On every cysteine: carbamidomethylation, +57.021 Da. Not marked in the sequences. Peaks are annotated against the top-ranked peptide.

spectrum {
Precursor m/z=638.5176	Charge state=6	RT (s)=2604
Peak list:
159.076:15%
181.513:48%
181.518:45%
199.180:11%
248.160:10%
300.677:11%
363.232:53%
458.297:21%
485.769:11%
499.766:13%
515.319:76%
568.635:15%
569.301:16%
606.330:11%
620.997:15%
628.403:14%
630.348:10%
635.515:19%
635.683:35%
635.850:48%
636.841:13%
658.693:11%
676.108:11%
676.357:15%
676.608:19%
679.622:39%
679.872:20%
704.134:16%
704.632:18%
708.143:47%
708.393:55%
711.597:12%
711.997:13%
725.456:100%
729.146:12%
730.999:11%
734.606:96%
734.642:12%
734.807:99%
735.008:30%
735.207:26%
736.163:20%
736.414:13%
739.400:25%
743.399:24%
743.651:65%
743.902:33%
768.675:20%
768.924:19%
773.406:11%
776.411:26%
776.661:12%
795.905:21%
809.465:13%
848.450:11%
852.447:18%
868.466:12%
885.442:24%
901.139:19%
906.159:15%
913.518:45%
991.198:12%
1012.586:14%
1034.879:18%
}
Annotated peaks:
248.16	y2 +TK
458.30	y4 +PL
515.32	y5 +G
628.40	y6 +I
725.46	y7 +P
363.23	y7 2+
913.52	y9 +GM
1012.59	y10 +V
159.08	b2 +GT
885.44	b8
499.77	b9 2+ +L
901.14	b24 3+
635.52	precursor-H2O 6+
635.68	precursor-NH3 6+
635.85	precursor-NH3 6+ M+1
Likeliest peptide: GTNNKLQELLIEEDRWAAKPLSGHLVGMPIGPLTK
Match probability: 90%
PTMs: none | Elemental formula: C171H281N47O50S | Bonds covered: 11 of 34 | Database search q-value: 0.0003 | Organism: Chlamydomonas reinhardtii | Observed mass: 3825.062 Da

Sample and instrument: Biological source: Chlamydomonas reinhardtii. The sample: strain: CC-4422 (dhc1b-3, mt+); genotype: dhc1b-3 temperature-sensitive dynein-2 heavy chain mutant; material: cilia; treatment: 34 °C for 10 hours, in situ DSSO cross-linking; medium: Tris-acetate-phosphate (TAP); extract: DSSO cross-linked peptides, size exclusion chromatography fraction; fraction: SEC B2. Enzyme used for proteolysis: trypsin. Mass spectrometer: Orbitrap Eclipse.